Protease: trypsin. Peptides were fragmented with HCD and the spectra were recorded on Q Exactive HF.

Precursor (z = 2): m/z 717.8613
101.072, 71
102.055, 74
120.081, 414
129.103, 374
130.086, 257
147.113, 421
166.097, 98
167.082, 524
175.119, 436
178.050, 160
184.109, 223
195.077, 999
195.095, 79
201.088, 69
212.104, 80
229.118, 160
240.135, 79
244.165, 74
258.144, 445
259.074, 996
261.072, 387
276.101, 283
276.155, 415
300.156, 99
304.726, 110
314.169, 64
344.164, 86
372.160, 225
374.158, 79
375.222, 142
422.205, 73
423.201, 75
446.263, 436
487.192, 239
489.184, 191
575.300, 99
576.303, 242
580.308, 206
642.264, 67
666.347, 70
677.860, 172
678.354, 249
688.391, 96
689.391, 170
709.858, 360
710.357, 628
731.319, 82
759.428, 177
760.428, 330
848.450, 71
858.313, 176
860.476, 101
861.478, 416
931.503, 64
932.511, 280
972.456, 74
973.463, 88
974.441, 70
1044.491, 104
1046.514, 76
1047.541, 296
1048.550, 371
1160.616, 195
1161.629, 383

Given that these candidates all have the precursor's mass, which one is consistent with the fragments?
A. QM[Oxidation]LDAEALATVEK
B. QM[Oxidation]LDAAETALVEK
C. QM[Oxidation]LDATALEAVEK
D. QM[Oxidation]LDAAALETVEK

C

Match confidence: near certain, 99%
Ion assignments: b2-NH3+ = 259.074; y2-H2O+ = 258.144; y4+ = 446.263; y1+ = 147.113; y2+ = 276.155; y1-H2O+ = 129.103; b2+ = 276.101; y1-NH3+ = 130.086; b4-NH3+ = 487.192; b3-NH3+ = 372.160; y11++ = 580.308; y7+ = 759.428; y3+ = 375.222; y8+ = 860.476; y5+ = 575.300; int(LDA) = 300.156; y6+ = 688.391; b2-CH4SO+ = 212.104; E immonium = 102.055; a1+ = 101.072; int(ALE) = 314.169; y9+ = 931.503